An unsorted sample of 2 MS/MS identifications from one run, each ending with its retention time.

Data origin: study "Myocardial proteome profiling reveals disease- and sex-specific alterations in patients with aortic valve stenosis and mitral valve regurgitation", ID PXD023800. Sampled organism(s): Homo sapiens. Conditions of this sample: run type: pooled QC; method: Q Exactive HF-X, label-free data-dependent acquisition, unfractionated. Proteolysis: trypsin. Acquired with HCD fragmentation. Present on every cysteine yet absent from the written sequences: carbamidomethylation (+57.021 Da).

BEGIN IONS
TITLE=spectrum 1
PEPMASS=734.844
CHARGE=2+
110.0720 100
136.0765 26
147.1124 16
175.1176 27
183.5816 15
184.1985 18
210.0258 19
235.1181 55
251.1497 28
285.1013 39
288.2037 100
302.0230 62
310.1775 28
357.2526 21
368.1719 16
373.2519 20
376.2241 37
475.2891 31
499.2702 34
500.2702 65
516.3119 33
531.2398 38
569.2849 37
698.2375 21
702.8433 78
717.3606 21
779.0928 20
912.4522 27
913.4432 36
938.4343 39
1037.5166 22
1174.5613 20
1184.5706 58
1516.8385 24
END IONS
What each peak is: imm H (110.0720); precursor-64^2+ (702.8433); y9 (1184.5706); b2 (285.1013); y7 (938.4343); b4 (531.2398); y2 (310.1775); imm Y (136.0765); y8 (1037.5166); y1 (147.1124); b3-64 (368.1719)
Rank 1: HM(ox)FVLEQEEYK
Probability correct: 0.98
Eluted at 79.1 min

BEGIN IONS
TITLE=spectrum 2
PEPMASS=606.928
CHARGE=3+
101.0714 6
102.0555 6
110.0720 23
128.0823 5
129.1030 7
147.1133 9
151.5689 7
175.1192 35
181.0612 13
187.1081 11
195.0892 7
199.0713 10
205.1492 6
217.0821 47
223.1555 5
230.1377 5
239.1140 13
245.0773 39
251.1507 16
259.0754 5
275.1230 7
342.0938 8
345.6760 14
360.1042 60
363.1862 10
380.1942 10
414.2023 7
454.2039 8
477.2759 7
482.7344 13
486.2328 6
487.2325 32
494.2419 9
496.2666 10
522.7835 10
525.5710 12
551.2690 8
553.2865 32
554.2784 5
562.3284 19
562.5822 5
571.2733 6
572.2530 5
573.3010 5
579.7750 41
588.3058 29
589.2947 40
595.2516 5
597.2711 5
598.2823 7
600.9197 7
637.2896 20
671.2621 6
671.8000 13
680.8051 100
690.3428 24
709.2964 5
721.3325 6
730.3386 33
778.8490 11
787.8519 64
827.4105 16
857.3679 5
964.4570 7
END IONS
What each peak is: y12^2+ (680.8051); y14^2+ (787.8519); b3 (360.1042); a2 (217.0821); y10^2+ (579.7750); b2 (245.0773); y1 (175.1192); y13^2+ (730.3386); y5 (553.2865); y6 (690.3428); imm H (110.0720); y11^2+ (637.2896); y7 (827.4105); y6^2+ (345.6760); y8^2+ (482.7344); y12-18^2+ (671.8000); y14^3+ (525.5710); y14-18^2+ (778.8490); internal-VS (187.1081); y4 (496.2666); b3-18 (342.0938); y9^2+ (551.2690); internal-HH (275.1230); precursor-18^3+ (600.9197); internal-GH (195.0892); y7^2+ (414.2023); y8 (964.4570); imm E (102.0555); y13-18^2+ (721.3325)
Rank 1: DEDVSDGHHHHGPSHR
Probability correct: 0.99
Eluted at 7.5 min